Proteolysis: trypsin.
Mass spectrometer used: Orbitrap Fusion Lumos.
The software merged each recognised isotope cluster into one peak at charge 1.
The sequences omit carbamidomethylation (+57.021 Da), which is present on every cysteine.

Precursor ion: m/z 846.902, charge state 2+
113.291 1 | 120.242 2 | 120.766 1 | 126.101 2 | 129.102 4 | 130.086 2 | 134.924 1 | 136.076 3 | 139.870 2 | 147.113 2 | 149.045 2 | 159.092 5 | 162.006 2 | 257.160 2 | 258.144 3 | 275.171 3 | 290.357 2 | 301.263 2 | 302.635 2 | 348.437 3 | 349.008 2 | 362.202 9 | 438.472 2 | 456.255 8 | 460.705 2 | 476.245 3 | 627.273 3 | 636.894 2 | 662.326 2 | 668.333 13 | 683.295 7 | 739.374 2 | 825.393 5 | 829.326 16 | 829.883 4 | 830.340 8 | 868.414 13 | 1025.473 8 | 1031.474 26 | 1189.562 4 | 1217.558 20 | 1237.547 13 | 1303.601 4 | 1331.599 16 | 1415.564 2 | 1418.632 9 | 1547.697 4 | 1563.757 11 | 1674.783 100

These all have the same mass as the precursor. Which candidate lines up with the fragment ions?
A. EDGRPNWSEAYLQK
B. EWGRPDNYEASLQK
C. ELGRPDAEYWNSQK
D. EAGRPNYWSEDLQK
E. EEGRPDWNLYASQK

It is C, ELGRPDAEYWNSQK. Per candidate, the matched b and y ions number 4 for A, 4 for B, 17 for C, 4 for D and 6 for E.

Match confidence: 99%
Interpreted peaks: [(1031.474, "b9"), (1217.558, "b10"), (1331.599, "b11"), (1237.547, "y10"), (868.414, "b8"), (668.333, "b6"), (1563.757, "y13"), (362.202, "y3"), (1418.632, "b12"), (456.255, "b4"), (1025.473, "y8"), (825.393, "y6"), (159.092, "Imm-W"), (129.102, "y1-H2O"), (1189.562, "a10"), (1303.601, "a11"), (275.171, "y2"), (476.245, "y4"), (258.144, "y2-NH3"), (136.076, "Imm-Y"), (739.374, "b7"), (147.113, "y1"), (257.160, "y2-H2O"), (662.326, "y5"), (130.086, "y1-NH3")]